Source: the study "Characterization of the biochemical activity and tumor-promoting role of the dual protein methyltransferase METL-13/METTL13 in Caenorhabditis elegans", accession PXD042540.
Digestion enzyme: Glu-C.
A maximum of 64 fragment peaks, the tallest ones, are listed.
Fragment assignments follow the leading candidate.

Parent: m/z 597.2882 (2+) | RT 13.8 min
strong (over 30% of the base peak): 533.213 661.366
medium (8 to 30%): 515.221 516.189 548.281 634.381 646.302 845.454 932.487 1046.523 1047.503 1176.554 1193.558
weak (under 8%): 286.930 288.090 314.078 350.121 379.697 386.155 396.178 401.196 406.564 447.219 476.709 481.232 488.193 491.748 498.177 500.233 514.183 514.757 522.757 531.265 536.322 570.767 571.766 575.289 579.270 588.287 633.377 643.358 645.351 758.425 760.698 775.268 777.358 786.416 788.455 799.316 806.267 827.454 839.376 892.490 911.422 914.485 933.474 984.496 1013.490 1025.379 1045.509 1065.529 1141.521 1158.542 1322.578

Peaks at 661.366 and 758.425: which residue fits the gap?
The step is 97.059; proline (P) has residue mass 97.053 and matches it.

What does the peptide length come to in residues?
Residue count: 11.

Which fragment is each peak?
533.213 y5; 646.302 y6; 548.281 b5; 661.366 b6; 758.425 b7; 845.454 b8; 932.487 b9; 1046.523 b10; 516.189 y5-NH3; 531.265 b5-NH3; 643.358 b6-H2O; 827.454 b8-H2O; 914.485 b9-H2O; 514.757 b10-H2O++; 588.287 precursor-H2O++

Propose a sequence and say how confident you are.
- KGSFQLPSSNE - firm, 99%

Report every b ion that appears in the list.
b5, b6, b7, b8, b9 and b10.

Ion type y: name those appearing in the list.
y5 and y6.

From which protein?
Putative H/ACA ribonucleoprotein complex subunit 4 (dkc-1, O17919), residues 21 to 31.

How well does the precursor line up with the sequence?
Computed m/z 597.2935, giving -8.8 ppm error.